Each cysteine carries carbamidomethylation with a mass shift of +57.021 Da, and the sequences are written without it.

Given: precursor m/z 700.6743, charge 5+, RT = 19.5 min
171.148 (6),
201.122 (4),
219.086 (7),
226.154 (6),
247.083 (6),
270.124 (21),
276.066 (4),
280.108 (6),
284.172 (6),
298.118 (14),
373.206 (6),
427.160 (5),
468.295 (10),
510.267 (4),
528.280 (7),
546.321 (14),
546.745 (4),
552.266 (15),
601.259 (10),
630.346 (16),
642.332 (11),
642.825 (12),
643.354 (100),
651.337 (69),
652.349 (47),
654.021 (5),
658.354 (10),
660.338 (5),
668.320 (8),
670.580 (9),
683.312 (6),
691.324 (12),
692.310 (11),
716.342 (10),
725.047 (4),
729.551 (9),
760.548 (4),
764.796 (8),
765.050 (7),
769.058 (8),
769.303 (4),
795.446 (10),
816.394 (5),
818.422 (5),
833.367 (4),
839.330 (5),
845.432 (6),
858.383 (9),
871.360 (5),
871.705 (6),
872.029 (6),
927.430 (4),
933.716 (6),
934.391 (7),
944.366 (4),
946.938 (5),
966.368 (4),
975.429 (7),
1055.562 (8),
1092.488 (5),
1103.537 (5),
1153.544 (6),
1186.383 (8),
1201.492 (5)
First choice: [Gln->pyro-Glu]-QWECDGENDCHDHSDEAPKNPHCTSPEHK (0.90)
Formula: C141H199N45O55S3
Calculated monoisotopic mass: 3498.3320 Da
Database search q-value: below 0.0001
Neutral mass: 3498.335 Da
Ion assignments:
284.172: y2
510.267: y4
858.383: y7
1092.488: y9
546.745: y9++
716.342: y12++
816.394: y14++
871.360: y22+++
298.118: b2
427.160: b3
280.108: b2-H2O
270.124: a2

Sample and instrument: The sample is from Mus musculus. Conditions of this sample: strain: C57; material: sensorimotor cortex homogenate; treatment: alpha-synuclein preformed fibrils; time: 3 months post-injection; extract: phosphopeptide enrichment (PolyMAC). Digestion was done with trypsin. Spectra were recorded on Orbitrap Fusion Lumos using HCD fragmentation.